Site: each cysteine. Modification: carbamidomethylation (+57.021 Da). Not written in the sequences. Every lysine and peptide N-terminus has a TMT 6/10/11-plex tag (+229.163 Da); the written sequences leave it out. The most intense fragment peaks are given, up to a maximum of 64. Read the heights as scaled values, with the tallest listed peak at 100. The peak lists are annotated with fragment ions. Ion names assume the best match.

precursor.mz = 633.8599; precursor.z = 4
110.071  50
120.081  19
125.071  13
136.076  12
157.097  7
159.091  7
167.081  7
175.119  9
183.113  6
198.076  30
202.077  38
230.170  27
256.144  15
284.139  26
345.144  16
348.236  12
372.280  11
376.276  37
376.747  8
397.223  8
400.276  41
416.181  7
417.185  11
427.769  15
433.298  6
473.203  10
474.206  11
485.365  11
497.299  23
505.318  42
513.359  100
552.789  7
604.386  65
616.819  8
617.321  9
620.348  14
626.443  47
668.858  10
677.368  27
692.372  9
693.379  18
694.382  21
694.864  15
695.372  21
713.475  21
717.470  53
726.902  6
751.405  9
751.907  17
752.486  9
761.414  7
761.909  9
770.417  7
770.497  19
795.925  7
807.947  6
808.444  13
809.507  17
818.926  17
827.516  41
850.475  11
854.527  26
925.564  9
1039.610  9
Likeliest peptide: unknown

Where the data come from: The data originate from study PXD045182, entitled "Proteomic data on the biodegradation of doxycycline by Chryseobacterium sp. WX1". Sample: Chryseobacterium sp. P567. Recorded for this sample: strain: WX1; material: cells; time: 24 h; medium: doxycycline degradation medium. Protease used: trypsin. Fragmentation by HCD; spectra measured on Orbitrap Exploris 480.